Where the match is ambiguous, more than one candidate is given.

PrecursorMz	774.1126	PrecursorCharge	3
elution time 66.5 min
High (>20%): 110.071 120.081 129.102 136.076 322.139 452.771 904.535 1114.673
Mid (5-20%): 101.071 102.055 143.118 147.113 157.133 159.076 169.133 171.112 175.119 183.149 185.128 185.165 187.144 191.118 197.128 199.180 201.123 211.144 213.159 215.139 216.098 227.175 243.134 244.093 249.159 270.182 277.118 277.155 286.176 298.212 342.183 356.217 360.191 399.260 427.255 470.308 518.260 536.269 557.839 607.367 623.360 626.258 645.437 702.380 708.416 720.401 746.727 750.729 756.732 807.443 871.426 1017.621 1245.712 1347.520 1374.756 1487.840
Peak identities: 175.119 is y1 +R | 470.308 is y4 +PVV | 607.367 is y5 +H | 708.416 is y6 +T | 904.535 is y8 +PV | 452.771 is y8^2 | 1017.621 is y9 +L | 1114.673 is y10 +P | 557.839 is y10^2 | 1245.712 is y11 +M | 623.360 is y11^2 | 1374.756 is y12 +E | 1487.840 is y13 +L | 159.076 is b2 +SA | 322.139 is b3 +Y | 536.269 is b5 +IT | 518.260 is b5-H2O | 702.380 is b7-H2O | 157.133 is int(IA-CO) | 169.133 is int(PV-CO) | 183.149 is int(PL-CO) | 185.128 is int(IA) | 187.144 is int(IT-CO) | 197.128 is int(PV) | 199.180 is int(LL-CO) | 201.123 is int(VT) | 211.144 is int(PL) | 215.139 is int(IT) | 227.175 is int(LL) | 243.134 is int(LE) | 249.159 is int(YI-CO) | 277.155 is int(YI) | 286.176 is int(TIA) | 298.212 is int(IAL) | 342.183 is int(MPL) | 356.217 is int(LLE) | 399.260 is int(ITIA) | 427.255 is int(ALLE) | 102.055 is imm(E) | 110.071 is imm(H) | 136.076 is imm(Y)
Hits:
1. SAYITIALLEMPLPVTHPVVR: firm
Molecular formula: C108H178N26O28S; Mass error: +5.8 ppm; Bond coverage: 13 of 20; Protein match: Alpha-2-macroglobulin (A2M, Q7SIH1); Protein positions: 1139-1159; Order not fixed by the main ion series: S1-A2, I4-T5, I6-L8, P14-V15, P18-V20

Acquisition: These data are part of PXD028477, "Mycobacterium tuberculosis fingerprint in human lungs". Organisms in this study: Homo sapiens and Mycobacterium tuberculosis H37Rv. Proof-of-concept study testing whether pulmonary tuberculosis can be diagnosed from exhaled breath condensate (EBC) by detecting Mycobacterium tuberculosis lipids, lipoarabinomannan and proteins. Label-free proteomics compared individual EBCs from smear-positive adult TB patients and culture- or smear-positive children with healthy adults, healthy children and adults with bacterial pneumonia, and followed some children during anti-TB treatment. EBC lyophilised; 35 µg protein in 5% SDS, TCEP/chloroacetamide, S-Trap trypsin digestion; nanoLC C18 50 cm, 60 min gradient, Q Exactive HF-X DDA top12 HCD; Mascot search against human and M. tuberculosis H37Rv. Recorded for this sample: material: exhaled breath condensate; extract: total protein, trypsin digest. Proteins were proteolysed with trypsin. Acquisition was done on Q Exactive HF-X.